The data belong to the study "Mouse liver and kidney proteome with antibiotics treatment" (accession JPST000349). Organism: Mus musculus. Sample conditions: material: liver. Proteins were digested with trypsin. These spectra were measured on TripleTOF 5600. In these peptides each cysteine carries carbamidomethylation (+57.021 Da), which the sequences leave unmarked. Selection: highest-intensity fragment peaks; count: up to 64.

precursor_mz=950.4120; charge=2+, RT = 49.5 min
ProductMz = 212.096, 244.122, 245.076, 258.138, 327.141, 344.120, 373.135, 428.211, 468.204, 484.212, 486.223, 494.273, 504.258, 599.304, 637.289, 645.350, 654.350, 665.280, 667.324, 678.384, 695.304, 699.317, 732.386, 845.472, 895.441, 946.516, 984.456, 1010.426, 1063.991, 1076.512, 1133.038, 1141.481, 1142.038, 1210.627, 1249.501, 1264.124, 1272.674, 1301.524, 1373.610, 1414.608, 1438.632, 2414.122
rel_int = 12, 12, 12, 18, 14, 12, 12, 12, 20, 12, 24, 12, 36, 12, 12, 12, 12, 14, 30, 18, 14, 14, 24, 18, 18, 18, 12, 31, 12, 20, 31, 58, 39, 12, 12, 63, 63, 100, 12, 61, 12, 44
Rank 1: AGDEIICMDEVYGGTNR, probability 0.90
Molecular formula: C77H122N22O30S2
Intensity explained: 37%
Backbone bonds with an ion: 7 of 16
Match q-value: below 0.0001
Protein: Cystathionine gamma-lyase (Cth, Q8VCN5)
Protein positions: 102-118
Measured neutral mass: 1898.809 Da
Residues whose order the peaks leave open: A1-E4, M8-D9, E10-V11, G13-R17
Fragment annotation: y11 1301.524, y12 1414.608, y10 1141.481, y5 504.258, y6 667.324, b5 486.223, b5-H2O 468.204, y8 895.441, b4 373.135, b6 599.304